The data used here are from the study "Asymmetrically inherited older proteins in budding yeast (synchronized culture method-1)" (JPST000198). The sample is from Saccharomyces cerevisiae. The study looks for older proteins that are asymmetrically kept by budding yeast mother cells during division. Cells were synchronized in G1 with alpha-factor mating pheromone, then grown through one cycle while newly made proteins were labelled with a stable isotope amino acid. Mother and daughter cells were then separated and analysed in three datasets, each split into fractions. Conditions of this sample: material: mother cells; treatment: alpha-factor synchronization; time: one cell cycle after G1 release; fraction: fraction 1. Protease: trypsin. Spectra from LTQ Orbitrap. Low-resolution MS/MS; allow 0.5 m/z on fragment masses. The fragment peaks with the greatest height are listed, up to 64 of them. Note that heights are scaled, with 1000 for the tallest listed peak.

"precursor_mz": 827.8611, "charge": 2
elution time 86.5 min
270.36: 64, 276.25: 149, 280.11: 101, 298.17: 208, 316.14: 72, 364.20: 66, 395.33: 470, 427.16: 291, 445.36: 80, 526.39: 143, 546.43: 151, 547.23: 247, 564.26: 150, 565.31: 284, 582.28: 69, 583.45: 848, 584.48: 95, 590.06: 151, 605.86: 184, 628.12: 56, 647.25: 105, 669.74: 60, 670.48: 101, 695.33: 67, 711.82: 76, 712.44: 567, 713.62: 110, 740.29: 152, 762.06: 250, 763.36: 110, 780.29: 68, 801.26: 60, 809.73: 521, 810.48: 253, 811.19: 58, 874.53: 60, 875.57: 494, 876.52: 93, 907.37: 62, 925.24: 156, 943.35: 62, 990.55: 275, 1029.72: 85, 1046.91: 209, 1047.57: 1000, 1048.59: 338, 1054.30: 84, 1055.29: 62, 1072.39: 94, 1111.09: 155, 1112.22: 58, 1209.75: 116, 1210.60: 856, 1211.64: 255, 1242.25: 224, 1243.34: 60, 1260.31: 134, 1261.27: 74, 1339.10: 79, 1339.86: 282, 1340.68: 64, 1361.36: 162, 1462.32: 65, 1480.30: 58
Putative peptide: EWEYGDYEGMLTR(+6), confident, 99%
PTMs: a heavy SILAC label on R13; Chemical formula: C67[13C]6H101N17O25S; Monoisotopic mass: 1653.7077 Da; Share of listed intensity explained: 63%; Bond coverage: 9 of 12; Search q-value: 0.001; Protein: Sedoheptulose 1,7-bisphosphatase (SHB17, P36136); Protein positions: 99-111
Peak assignments:
ion	m/z
y3	395.33
y4	526.39
y5	583.45
y6	712.44
y7	875.57
y8	990.55
y9	1047.57
y10	1210.60
y10++	605.86
y11	1339.86
y11++	670.48
b2	316.14
b3	445.36
b6	780.29
b7	943.35
b8	1072.39
y5-H2O	565.31
y6-NH3	695.33
b2-H2O	298.17
b3-H2O	427.16
b5-H2O	647.25
y12++ or b6-NH3	763.36
y5 13C	584.48
y6 13C	713.62
y7 13C	876.52
y9 13C	1048.59
y10 13C	1211.64
y11 13C	1340.68